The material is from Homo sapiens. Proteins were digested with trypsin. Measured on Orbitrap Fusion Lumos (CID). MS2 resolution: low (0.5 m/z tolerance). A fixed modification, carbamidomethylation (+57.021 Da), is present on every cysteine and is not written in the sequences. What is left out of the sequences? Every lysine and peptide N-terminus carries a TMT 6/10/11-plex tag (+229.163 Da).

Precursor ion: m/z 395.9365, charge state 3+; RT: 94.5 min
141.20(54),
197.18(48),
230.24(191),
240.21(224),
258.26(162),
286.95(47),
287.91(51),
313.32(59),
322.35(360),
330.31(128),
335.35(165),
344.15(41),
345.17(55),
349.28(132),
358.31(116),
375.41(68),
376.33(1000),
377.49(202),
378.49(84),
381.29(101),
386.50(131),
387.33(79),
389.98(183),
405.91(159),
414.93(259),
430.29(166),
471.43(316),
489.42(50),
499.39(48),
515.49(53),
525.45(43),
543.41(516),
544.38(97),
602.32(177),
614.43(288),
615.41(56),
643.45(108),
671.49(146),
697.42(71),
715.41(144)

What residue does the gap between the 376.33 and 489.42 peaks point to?
The interval measures 113.09 and matches leucine or isoleucine (L/I), residue mass 113.08.

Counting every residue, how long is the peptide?
Length: 7 residues.

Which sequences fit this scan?
- GPSLLLK, good, 85%
- VTLPGLK, speculative, 5%

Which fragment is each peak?
349.28 → b5^2
358.31 → y4^2 or y1-H2O
376.33 → y1
377.49 → y1 isotope
389.98 → prec-H2O^3
405.91 → b6^2
471.43 → b3 or y2-H2O
489.42 → y2
602.32 → y3
697.42 → b5
715.41 → y4

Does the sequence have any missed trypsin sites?
Zero.

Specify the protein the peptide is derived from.
Terminal uridylyltransferase 4 (TUT4, Q5TAX3), residues 163 to 169.

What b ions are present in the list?
b5 and b6.